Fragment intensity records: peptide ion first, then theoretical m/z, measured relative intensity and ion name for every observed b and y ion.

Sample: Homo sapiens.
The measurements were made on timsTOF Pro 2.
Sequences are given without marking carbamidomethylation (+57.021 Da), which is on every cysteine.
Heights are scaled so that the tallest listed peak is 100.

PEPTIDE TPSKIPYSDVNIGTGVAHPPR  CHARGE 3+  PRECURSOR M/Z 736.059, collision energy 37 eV
369.224	38 [y3]
506.283	90 [y4]
527.319	38 [b5]
544.785	57 [b10(2+)]
577.320	52 [y5]
601.806	57 [b11(2+)]
676.389	61 [y6]
733.410	100 [y7]
737.383	76 [b14(2+)]
815.428	61 [b16(2+)]
840.429	58 [y16(2+)]
874.467	59 [b8]
891.480	44 [y9]
896.971	62 [y17(2+)]
919.476	30 [b18(2+)]
968.002	89 [b19(2+)]
989.494	43 [b9]
1004.534	6 [y19(2+)]
1004.564	26 [y10]
1118.607	44 [y11]
1202.605	31 [b11]
1372.711	36 [b13]

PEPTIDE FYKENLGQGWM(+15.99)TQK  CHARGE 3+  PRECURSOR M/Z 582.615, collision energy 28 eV
376.219	66 [y3]
476.221	48 [y8(2+)]
519.256	82 [b9(2+)]
523.254	54 [y4]
532.763	45 [y9(2+)]
682.320	63 [b5]
709.334	44 [y5]
718.354	100 [y12(2+)]
766.355	65 [y6]
795.404	51 [b6]
799.885	84 [y13(2+)]
852.425	34 [b7]
894.414	51 [y7]
951.435	49 [y8]
980.484	69 [b8]
1037.505	78 [b9]
1178.562	44 [y10]

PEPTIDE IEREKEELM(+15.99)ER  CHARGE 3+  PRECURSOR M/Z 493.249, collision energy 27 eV
393.211	47 [b6(2+)]
451.197	40 [y3]
457.733	33 [b7(2+)]
475.734	100 [y7(2+)]
514.275	46 [b8(2+)]
564.281	18 [y4]
618.306	48 [y9(2+)]
656.373	27 [b5]
682.827	45 [y10(2+)]
693.324	38 [y5]
822.366	35 [y6]

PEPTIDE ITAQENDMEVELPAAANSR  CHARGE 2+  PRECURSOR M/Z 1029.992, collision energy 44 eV
414.235	73 [b4]
447.231	100 [y4]
686.358	42 [y7]
799.442	60 [y8]
903.388	38 [b8]
928.485	74 [y9]
1027.553	58 [y10]
1032.430	7 [b9]
1131.499	13 [b10]
1156.596	35 [y11]
1287.636	35 [y12]
1373.625	42 [b12]
1645.749	30 [y15]

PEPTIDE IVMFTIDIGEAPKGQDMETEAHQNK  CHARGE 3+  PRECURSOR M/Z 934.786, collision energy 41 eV
213.160	49 [b2]
344.200	95 [b3]
491.269	44 [b4]
544.245	81 [y9(2+)]
592.316	47 [b5]
597.310	56 [y5]
694.299	83 [y12(2+)]
705.400	27 [b6]
806.873	43 [y14(2+)]
820.427	55 [b7]
827.401	45 [y7]
906.913	83 [y16(2+)]
933.511	34 [b8]
935.423	53 [y17(2+)]
956.443	52 [y8]
990.533	63 [b9]
991.965	77 [y18(2+)]
1049.479	76 [y19(2+)]
1087.484	16 [y9]
1103.524	36 [b20(2+)]
1106.021	66 [y20(2+)]
1156.545	100 [y21(2+)]
1190.613	56 [b11]
1207.572	65 [b22(2+)]
1230.079	72 [y22(2+)]
1295.599	49 [y23(2+)]
1345.133	63 [y24(2+)]

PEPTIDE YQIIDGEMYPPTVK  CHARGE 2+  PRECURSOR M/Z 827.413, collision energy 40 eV
292.129	98 [b2]
405.213	36 [b3]
444.282	44 [y4]
518.297	68 [b4]
541.334	70 [y5]
633.324	64 [b5]
704.398	83 [y6]
819.388	58 [b7]
835.438	35 [y7]
950.429	66 [b8]
964.481	47 [y8]
1021.502	45 [y9]
1136.529	100 [y10]
1249.613	68 [y11]
1362.697	55 [y12]

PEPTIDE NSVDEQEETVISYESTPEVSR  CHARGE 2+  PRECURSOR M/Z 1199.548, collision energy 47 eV
545.220	78 [b5]
587.315	79 [y5]
688.362	88 [y6]
775.394	54 [y7]
1131.480	33 [b10]
1154.532	72 [y10]
1244.564	60 [b11]
1331.596	42 [b12]
1494.659	100 [b13]

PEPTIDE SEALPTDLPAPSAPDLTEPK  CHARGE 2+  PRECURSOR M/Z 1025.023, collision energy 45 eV
244.166	55 [y2]
288.119	50 [b3]
373.208	45 [y3]
401.203	31 [b4]
587.340	69 [y5]
599.304	56 [b6]
714.330	64 [b7]
799.420	39 [y7]
827.415	58 [b8]
924.467	48 [b9]
957.489	30 [y9]
995.504	42 [b10]
1054.542	55 [y10]
1125.579	100 [y11]
1222.631	71 [y12]
1335.715	18 [y13]
1462.706	79 [b15]
1648.843	31 [y16]
1676.838	32 [b17]

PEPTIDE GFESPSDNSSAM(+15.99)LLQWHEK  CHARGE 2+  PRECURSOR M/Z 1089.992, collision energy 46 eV
413.214	68 [y3]
421.172	71 [b4]
720.284	36 [b7]
727.352	28 [y5]
834.326	47 [b8]
840.436	100 [y6]
1079.428	56 [b11]
1171.593	28 [y9]

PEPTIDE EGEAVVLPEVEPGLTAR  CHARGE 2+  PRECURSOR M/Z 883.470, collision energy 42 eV
246.156	22 [y2]
316.114	28 [b3]
347.204	19 [y3]
387.151	54 [b4]
486.219	62 [b5]
585.288	100 [b6]
614.362	26 [y6]
698.372	51 [b7]
743.405	24 [y7]
842.473	22 [y8]
924.467	22 [b9]
971.516	17 [y9]
1068.568	97 [y10]
1152.578	17 [b11]
1181.652	21 [y11]
1280.721	19 [y12]
1379.789	2 [y13]
1450.826	12 [y14]

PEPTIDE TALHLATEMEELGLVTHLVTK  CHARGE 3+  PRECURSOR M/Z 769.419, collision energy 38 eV
248.160	51 [y2]
347.229	45 [y3]
460.313	57 [y4]
484.300	55 [y9(2+)]
536.319	55 [b5]
549.268	100 [b10(2+)]
607.356	26 [b6]
613.790	54 [b11(2+)]
698.420	43 [y6]
698.842	48 [b13(2+)]
708.404	42 [b7]
735.405	29 [y13(2+)]
755.385	50 [b14(2+)]
797.488	34 [y7]
837.446	8 [b8]
855.443	87 [b16(2+)]
885.969	38 [y16(2+)]
910.572	39 [y8]
923.972	66 [b17(2+)]
967.594	68 [y9]
968.487	39 [b9]
1011.040	57 [y18(2+)]
1030.048	65 [b19(2+)]
1067.583	45 [y19(2+)]
1080.572	44 [b20(2+)]
1080.678	37 [y10]
1097.530	53 [b10]
1209.720	24 [y11]
1226.572	23 [b11]
1396.678	38 [b13]

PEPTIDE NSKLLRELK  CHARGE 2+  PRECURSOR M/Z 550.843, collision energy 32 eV
330.177	35 [b3]
545.341	100 [y4]
556.345	28 [b5]
658.425	91 [y5]
712.446	25 [b6]
771.509	75 [y6]
841.489	12 [b7]

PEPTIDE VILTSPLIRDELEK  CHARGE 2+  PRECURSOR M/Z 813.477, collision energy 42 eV
326.244	100 [b3]
427.292	49 [b4]
518.282	56 [y4]
789.410	14 [y6]
1108.672	22 [b10]
1112.631	81 [y9]
1237.715	47 [b11]
1300.711	52 [y11]
1413.795	68 [y12]
1479.842	36 [b13]